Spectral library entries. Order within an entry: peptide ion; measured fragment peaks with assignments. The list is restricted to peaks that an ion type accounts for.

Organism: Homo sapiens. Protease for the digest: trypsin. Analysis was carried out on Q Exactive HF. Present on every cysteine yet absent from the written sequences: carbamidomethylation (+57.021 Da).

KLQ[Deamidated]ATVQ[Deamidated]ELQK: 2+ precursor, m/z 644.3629
	101.071 (9) (immonium Q)
	101.107 (5) (a1)
	102.055 (10) (immonium E)
	129.102 (100) (y1-H2O)
	130.086 (18) (y1-NH3)
	147.112 (29) (y1)
	242.185 (6) (b2)
	258.144 (11) (y2-NH3)
	635.846 (9) (parent-NH3^2)
	646.336 (6) (y5)
	846.457 (7) (y7)
	900.472 (9) (b8)
	917.494 (8) (y8)
	1013.539 (6) (b9)
	1046.533 (18) (y9)
	1159.623 (9) (y10)
Estimated probability: 90%
Other possibilities: KLQ[Deamidated]ATVQELQ[Deamidated]K (confidence 5%)

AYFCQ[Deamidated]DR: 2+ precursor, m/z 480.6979
	112.087 (10) (immonium R-NH3)
	120.081 (82) (immonium F)
	136.075 (100) (immonium Y)
	158.092 (13) (y1-NH3)
	175.119 (69) (y1)
	207.112 (47) (a2)
	235.107 (12) (b2)
	419.187 (10) (y3)
	579.217 (27) (y4)
	726.285 (47) (y5)
Estimated probability: 95%